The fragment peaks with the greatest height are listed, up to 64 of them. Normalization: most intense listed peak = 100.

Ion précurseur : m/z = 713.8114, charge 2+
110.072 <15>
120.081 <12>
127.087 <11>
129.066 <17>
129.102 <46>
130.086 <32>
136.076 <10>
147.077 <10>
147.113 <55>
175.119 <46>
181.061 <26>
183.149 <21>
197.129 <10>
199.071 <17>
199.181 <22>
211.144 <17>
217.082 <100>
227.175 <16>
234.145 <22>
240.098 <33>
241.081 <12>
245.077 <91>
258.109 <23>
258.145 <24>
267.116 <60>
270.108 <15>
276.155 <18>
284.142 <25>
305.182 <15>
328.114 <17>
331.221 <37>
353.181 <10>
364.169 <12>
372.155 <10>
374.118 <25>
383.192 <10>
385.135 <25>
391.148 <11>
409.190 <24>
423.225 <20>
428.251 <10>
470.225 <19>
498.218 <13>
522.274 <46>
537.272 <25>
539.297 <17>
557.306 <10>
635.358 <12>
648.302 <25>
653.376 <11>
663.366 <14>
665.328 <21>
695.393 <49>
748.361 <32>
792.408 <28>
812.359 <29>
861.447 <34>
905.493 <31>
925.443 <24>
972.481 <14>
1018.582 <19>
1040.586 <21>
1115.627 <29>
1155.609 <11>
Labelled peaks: 147.113 -> y1, 276.155 -> y2, 423.225 -> y3, 537.272 -> y4, 665.328 -> y5, 812.359 -> y6, 925.443 -> y7, 245.077 -> b2, 374.118 -> b3, 129.102 -> y1-H2O, 130.086 -> y1-NH3, 258.145 -> y2-H2O, 648.302 -> y5-NH3, 748.361 -> y6-CH4SO, 861.447 -> y7-CH4SO, 217.082 -> a2, 120.081 -> immonium F
Suggested sequence: DEEQLM(ox)QNFEK [0.99]
Molecular formula: C59H91N15O24S; Theoretical neutral mass: 1425.6082 Da; Mass error: +0.0 ppm; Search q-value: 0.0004; Observed mass: 1425.608 Da; Stretches of unproven order: D1-E2

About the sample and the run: Species in the dataset: Spodoptera frugiperda and Trichoplusia ni. Recorded for this sample: strain: Sf21; material: cells; extract: tryptic peptides, high pH reversed-phase prefractionated; method: MaxQuant Andromeda peak list, HCD FTMS. The peptides result from digestion with trypsin. Multiply charged fragments may be listed at their singly charged m/z, since the data were charge-deconvoluted.